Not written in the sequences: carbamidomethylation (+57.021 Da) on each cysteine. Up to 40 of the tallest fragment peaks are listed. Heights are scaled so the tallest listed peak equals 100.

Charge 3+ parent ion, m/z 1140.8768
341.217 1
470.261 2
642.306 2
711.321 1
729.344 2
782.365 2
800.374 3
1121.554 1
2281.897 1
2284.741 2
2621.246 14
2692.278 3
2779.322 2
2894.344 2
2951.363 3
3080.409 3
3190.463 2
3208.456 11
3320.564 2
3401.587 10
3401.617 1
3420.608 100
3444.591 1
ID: VLQEGDSAPNIADLSTEENHTLYIFGWMNR (60%)
Fragment ions:
  3420.608 p
  2621.246 y22
  3208.456 y28
  2692.278 y23
  800.374 b8
  3080.409 y27
  2951.363 y26
  2779.322 y24
  782.365 b8-H2O
  2894.344 y25
  642.306 b6
  470.261 b4
  729.344 b7
  3190.463 y28-H2O
  341.217 b3
  711.321 b7-H2O

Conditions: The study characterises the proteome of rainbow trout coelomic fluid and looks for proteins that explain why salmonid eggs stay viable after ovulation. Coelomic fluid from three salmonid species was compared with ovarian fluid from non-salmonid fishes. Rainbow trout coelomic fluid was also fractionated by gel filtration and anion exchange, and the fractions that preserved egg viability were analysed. The proteins underwent trypsin digestion. Spectra were acquired on timsTOF Pro.